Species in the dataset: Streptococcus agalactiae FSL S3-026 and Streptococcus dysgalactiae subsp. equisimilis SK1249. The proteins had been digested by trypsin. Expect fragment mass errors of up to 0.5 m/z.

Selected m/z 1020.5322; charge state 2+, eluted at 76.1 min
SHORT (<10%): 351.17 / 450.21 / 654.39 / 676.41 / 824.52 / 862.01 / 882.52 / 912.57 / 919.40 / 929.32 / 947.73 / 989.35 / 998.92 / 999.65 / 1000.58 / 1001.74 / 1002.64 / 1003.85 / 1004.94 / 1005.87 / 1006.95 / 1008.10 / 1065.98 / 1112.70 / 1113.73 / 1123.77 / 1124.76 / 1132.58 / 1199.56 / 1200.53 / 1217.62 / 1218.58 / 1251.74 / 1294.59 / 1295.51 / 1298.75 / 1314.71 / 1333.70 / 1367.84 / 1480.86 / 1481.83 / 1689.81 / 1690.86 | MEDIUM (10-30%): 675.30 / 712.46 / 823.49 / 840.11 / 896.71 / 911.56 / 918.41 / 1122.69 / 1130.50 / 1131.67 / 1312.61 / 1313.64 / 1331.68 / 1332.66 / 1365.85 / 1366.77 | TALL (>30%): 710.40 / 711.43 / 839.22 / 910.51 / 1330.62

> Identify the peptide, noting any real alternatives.
#1 FTDPVDGGEVLSIPYVGFK (probable)

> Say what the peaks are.
y3	351.17
y4	450.21
y6	710.40
y7	823.49
y8	910.51
y10	1122.69
y11	1251.74
y13	1365.85
y14	1480.86
y16++	839.22
y17++	896.71
b6	675.30
b9	918.41
b11	1130.50
b12	1217.62
b13	1330.62
b16	1689.81
b12-H2O	1199.56
b13-H2O	1312.61
b6 isotope	676.41
y6 isotope	711.43
y7 isotope	824.52
y8 isotope	911.56
b9 isotope	919.40
y10 isotope	1123.77
b11 isotope	1131.67
b12-H2O isotope	1200.53
b12 isotope	1218.58
b13-H2O isotope	1313.64
b13 isotope	1331.68
y13 isotope	1366.77
y14 isotope	1481.83
b16 isotope	1690.86

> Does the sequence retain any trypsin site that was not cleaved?
No missed sites.

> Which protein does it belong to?
Serine endopeptidase ScpC (scpA_2, A0AB38VM81, Streptococcus agalactiae), residues 747 to 765 (shared; other genes: 5).

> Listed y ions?
y3, y4, y6, y7, y8, y10, y11, y13, y14, y16 and y17.